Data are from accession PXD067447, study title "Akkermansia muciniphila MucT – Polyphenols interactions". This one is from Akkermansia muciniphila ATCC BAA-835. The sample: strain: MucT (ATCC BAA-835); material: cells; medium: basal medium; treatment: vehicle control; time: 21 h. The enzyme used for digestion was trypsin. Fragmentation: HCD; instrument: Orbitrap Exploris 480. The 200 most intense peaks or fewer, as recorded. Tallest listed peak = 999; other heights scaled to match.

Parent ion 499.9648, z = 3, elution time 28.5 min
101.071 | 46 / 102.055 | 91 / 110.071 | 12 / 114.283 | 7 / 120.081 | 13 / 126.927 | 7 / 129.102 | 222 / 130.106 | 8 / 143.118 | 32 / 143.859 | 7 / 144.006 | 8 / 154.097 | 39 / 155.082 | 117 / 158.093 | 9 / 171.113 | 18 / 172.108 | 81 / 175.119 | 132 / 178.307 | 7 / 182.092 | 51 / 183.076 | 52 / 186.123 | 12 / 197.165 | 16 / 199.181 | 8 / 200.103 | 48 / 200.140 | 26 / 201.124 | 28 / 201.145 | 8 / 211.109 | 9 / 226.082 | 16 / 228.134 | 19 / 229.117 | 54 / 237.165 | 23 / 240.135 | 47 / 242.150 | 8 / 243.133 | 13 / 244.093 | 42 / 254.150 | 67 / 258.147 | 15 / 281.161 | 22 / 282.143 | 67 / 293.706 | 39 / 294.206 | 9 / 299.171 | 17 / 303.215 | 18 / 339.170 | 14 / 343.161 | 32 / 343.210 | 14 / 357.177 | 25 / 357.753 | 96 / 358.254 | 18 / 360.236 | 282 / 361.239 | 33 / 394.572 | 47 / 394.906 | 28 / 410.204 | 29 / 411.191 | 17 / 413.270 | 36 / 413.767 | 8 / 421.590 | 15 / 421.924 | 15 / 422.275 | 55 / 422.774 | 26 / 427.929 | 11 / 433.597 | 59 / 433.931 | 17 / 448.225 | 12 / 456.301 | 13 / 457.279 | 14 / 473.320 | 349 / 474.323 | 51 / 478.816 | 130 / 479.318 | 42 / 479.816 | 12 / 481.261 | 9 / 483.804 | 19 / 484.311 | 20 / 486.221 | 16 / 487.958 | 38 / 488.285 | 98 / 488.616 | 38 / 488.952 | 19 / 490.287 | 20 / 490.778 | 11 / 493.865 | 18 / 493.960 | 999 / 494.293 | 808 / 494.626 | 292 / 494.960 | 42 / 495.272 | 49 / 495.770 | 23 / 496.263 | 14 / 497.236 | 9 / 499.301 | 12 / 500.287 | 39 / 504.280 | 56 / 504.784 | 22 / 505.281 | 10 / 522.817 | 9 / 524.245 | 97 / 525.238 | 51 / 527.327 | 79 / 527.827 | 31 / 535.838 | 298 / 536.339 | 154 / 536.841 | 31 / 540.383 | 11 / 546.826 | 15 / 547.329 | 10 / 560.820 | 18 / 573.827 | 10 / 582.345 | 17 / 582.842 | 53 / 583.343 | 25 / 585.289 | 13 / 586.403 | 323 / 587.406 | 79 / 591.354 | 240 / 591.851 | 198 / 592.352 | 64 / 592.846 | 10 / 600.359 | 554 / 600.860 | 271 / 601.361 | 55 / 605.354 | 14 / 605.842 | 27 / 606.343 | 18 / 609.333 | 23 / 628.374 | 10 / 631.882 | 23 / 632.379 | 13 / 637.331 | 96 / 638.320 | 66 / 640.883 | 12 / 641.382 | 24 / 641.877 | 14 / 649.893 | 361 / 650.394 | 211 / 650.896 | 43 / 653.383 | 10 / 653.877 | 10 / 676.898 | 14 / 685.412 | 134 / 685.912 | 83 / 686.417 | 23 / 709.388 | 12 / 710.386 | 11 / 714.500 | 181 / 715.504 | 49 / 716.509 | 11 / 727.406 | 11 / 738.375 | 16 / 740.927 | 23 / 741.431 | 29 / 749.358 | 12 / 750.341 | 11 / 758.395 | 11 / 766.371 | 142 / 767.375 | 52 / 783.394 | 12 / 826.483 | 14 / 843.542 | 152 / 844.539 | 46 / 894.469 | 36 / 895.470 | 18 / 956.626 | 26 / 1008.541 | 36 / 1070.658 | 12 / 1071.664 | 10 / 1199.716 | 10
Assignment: QAVENLEKLLGKR - near certain, 99%
Modified residues: none; Monoisotopic mass: 1496.8675 Da; Matched intensity: 84%; Bond coverage: 12 of 12; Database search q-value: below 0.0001; Measured neutral mass: 1496.873 Da; Residues the ladder does not order: none
Interpreted peaks: y1 175.119; y2 303.215; y3 360.236; y4 473.320; y4 2+ 237.165; y5 586.403; y5 2+ 293.706; y6 714.500; y6 2+ 357.753; y7 843.542; y7 2+ 422.275; y8 956.626; y8 2+ 478.816; y9 2+ 535.838; y10 1199.716; y10 2+ 600.359; y11 2+ 649.893; y11 3+ 433.597; y12 2+ 685.412; y12 3+ 457.279; b2 200.103; b3 299.171; y1-NH3 158.093; y3-NH3 343.210; y7-H2O 2+ 413.270; y9-NH3 2+ 527.327; y10-H2O 2+ 591.354; y11-H2O 2+ 640.883; y11-NH3 2+ 641.382; y12-NH3 2+ 676.898; b2-H2O 182.092; b2-NH3 183.076; b3-H2O 281.161; b3-NH3 282.143; b4-H2O 410.204; b4-NH3 411.191; b5-H2O 524.245; b6-H2O 637.331; b6-NH3 638.320; b7-H2O 766.371; b8-H2O 894.469; b8-NH3 2+ 448.225; b9-NH3 1008.541; b9-H2O 2+ 504.280; b10-H2O 2+ 560.820; b12-H2O 2+ 653.383; b12-NH3 2+ 653.877; a1 101.071; a2 172.108; precursor-H2O 3+ 493.960; int(AV-CO) 143.118; int(AV) 171.113; int(GK) 186.123; int(NL-CO) 200.140; int(VE-CO) 201.124; int(VE-H2O) 211.109; int(EN-H2O) 226.082; int(NL) 228.134; int(VE) 229.117; int(EK-H2O) 240.135; int(LE) 243.133; int(EN) 244.093; int(EK) 258.147; int(VEN) 343.161; int(ENL) 357.177; int(LEKL) 484.311; int(ENLE) 486.221; immonium E 102.055; int(NL-CO) iso1 201.145; y5 2+ iso1 294.206; y6 2+ iso1 358.254; y3 iso1 361.239; y7-H2O 2+ iso1 413.767; y7 2+ iso1 422.774; y11 3+ iso1 433.931; y4 iso1 474.323; y8 2+ iso1 479.318; y8 2+ iso2 479.816; precursor-H2O 3+ iso1 494.293; precursor-H2O 3+ iso2 494.626; precursor-H2O 3+ iso3 494.960; b9-H2O 2+ iso1 504.784; b9-H2O 2+ iso2 505.281; y9-NH3 2+ iso1 527.827; y9 2+ iso1 536.339; y9 2+ iso2 536.841; y5 iso1 587.406; y10-H2O 2+ iso1 591.851; y10-H2O 2+ iso2 592.352; y10 2+ iso1 600.860; y10 2+ iso2 601.361; y11 2+ iso1 650.394; y11 2+ iso2 650.896; y12 2+ iso1 685.912; y12 2+ iso2 686.417; y6 iso1 715.504; y6 iso2 716.509; b7-H2O iso1 767.375; y7 iso1 844.539; b8-H2O iso1 895.470